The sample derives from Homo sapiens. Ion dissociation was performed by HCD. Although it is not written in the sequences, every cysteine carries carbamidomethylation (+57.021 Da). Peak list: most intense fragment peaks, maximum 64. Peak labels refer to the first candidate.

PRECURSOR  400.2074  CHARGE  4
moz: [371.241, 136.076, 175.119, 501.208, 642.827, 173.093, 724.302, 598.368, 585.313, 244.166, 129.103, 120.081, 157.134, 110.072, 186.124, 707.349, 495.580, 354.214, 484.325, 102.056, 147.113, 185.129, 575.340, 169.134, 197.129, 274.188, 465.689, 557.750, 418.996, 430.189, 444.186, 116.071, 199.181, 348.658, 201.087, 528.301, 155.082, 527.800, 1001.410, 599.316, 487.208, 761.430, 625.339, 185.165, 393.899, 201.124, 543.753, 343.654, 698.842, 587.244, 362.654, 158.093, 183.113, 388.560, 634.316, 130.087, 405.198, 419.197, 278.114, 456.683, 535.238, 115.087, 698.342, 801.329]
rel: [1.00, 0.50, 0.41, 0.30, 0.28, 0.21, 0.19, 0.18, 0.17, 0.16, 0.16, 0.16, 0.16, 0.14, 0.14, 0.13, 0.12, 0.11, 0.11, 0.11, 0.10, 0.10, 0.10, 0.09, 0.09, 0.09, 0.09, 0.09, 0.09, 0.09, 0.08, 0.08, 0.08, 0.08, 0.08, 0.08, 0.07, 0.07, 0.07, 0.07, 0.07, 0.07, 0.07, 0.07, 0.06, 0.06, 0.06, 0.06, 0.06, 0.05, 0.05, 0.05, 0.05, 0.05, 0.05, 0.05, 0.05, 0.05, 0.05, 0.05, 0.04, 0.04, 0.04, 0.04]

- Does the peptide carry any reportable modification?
  No reportable modification.

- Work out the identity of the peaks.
  y1: 175.119
y2: 274.188
y3: 371.241
y3++: 186.124
y4: 484.325
y5: 598.368
y6: 761.430
y8++: 527.800
y9++: 585.313
y10++: 642.827
y11++: 707.349
y12+++: 495.580
b2: 185.129
b7++: 419.197
b9++: 557.750
y1-NH3: 158.093
y3-NH3: 354.214
y10-NH3++: 634.316
y11-H2O++: 698.342
y11-NH3++: 698.842
a2: 157.134
int PV-CO: 169.134
int AE-CO: 173.093
int PV: 197.129
int AE: 201.087
int YN: 278.114
E immonium: 102.056
H immonium: 110.072
Y immonium: 136.076
y8++ 13C: 528.301

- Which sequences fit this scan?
  IAEDDRHYNIPVR
Certainty: confident

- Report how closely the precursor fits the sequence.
  Taking 400.2075 as the calculated m/z, the error equals -0.2 ppm.